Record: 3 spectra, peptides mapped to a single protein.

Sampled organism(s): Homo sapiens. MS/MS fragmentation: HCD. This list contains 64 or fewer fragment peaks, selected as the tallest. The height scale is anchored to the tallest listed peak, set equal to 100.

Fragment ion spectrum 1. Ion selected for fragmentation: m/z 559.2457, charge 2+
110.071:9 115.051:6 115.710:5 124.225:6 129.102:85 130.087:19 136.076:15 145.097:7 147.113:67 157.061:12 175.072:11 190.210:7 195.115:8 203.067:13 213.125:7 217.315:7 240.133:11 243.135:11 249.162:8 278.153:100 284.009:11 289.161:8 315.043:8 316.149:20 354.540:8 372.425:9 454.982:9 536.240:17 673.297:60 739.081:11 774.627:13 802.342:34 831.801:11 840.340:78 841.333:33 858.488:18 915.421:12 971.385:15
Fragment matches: 147.113 = y(1) +K, 278.153 = y(2) +M, 536.240 = y(4) +EE, 673.297 = y(5) +H, 802.342 = y(6) +E, 915.421 = y(7) +L, 203.067 = b(2) +SD, 316.149 = b(3) +L, 840.340 = b(7), 971.385 = b(8) +M, 129.102 = y(1)-H2O, 130.087 = y(1)-NH3, 175.072 = a(2), 243.135 = int. LE, 110.071 = imm. H
Matches:
* SDLEHEEMK | high, 99%

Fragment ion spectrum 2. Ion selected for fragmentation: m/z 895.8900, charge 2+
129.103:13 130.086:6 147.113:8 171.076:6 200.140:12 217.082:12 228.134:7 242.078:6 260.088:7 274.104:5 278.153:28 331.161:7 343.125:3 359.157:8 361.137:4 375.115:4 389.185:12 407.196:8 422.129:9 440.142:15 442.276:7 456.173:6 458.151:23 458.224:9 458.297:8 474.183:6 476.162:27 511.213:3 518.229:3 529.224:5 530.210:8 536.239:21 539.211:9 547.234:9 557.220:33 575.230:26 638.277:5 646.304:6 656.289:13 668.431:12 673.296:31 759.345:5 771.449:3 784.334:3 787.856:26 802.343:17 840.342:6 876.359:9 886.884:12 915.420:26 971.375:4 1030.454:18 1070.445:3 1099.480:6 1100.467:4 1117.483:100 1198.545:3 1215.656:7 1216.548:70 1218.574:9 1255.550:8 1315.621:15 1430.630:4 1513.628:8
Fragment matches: 147.113 = y(1) +K, 278.153 = y(2) +M, 407.196 = y(3) +E, 536.239 = y(4) +E, 673.296 = y(5) +H, 802.343 = y(6) +E, 915.420 = y(7) +L, 1030.454 = y(8) +D, 1117.483 = y(9) +S, 1216.548 = y(10) +V, 1315.621 = y(11) +V, 1430.630 = y(12) +D, 759.345 = y(13)++ +S, 787.856 = y(14)++ +G, 217.082 = b(2) +TD, 274.104 = b(3) +G, 361.137 = b(4) +S, 476.162 = b(5) +D, 575.230 = b(6) +V, 876.359 = b(9) +VSD, 1255.550 = b(12) +LEH, 1513.628 = b(14) +EE, 129.103 = y(1)-H2O, 130.086 = y(1)-NH3, 389.185 = y(3)-H2O, 518.229 = y(4)-H2O, 784.334 = y(6)-H2O, 1099.480 = y(9)-H2O, 1198.545 = y(10)-H2O, 343.125 = b(4)-H2O, 458.151 = b(5)-H2O, 557.220 = b(6)-H2O, 656.289 = b(7)-H2O, 1100.467 = b(11)-H2O, 547.234 = a(6), 886.884 = prec-H2O++, 242.078 = int. DGS-H2O, 260.088 = int. DGS, 359.157 = int. GSDV, 375.115 = int. DGSD
Matches:
* TDGSDVVSDLEHEEMK | high, 99%

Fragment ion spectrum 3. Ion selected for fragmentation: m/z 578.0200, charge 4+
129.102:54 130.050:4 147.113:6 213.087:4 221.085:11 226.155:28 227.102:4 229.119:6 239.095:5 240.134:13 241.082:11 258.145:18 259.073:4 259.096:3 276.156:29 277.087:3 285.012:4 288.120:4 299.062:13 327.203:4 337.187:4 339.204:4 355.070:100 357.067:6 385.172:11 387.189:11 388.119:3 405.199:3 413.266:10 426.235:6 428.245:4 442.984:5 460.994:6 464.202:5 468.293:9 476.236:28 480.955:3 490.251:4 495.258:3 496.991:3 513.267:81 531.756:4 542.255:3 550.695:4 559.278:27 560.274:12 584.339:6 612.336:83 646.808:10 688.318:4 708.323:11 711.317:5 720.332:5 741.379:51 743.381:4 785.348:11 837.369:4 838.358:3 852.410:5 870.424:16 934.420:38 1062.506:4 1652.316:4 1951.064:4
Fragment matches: 147.113 = y(1) +K, 276.156 = y(2) +E, 405.199 = y(3) +E, 476.236 = y(4) +A, 708.323 = y(6) +MT, 837.369 = y(7) +E, 934.420 = y(8) +P, 1062.506 = y(9) +K, 531.756 = y(9)++, 646.808 = y(11)++ +TE, 720.332 = y(12)++ +M(+15.99), 226.155 = b(2) +KP, 327.203 = b(3) +T, 513.267 = b(5) +GE, 612.336 = b(6) +V, 741.379 = b(7) +E, 870.424 = b(8) +E, 688.318 = b(12)++, 129.102 = y(1)-H2O, 258.145 = y(2)-H2O, 387.189 = y(3)-H2O, 559.278 = y(5)-H2O, 711.317 = y(12)-H2O++, 495.258 = b(5)-H2O, 852.410 = b(8)-H2O, 584.339 = a(6), 227.102 = int. PE, 229.119 = int. EV, 259.073 = int. EM(+15.99)-H2O, 277.087 = int. EM(+15.99), 288.120 = int. TGE, 385.172 = int. PTGE
Matches:
* KPTGEVEEM(+15.99)TEKPEMTAEEK | high, 99%

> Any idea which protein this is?
Cilia- and flagella-associated protein 36 (CFAP36, Q96G28).

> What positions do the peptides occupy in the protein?
TDGSDVVSDLEHEEMK (140-155), SDLEHEEMK (147-155), KPTGEVEEMTEKPEMTAEEK (303-322).

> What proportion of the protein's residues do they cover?
A total of 36 of 342 residues (11%).